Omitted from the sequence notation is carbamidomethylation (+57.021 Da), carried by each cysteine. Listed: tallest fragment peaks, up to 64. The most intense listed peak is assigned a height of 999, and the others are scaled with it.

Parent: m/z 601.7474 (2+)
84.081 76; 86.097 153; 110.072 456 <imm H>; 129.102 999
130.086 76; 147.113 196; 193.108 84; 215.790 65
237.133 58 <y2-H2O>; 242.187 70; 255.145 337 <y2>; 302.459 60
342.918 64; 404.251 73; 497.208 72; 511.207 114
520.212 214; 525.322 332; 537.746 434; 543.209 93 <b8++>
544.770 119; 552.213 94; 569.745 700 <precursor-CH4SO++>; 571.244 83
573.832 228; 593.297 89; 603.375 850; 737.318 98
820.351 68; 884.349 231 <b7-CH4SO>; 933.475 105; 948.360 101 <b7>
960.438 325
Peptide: M[+15.9949]RDHNM[+15.9949]MHV - 0.40; else M[+15.9949]RDHNMM[+15.9949]HV - 0.25; else MRDHNM[+15.9949]M[+15.9949]HV - 0.25
These differ only in where the modification sits.
Measured neutral mass: 1201.480 Da

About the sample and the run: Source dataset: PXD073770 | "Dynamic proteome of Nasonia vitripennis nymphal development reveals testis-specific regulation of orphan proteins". Species sampled: Nasonia vitripennis. Digestion of the proteins employed trypsin. MS instrument: Q Exactive HF.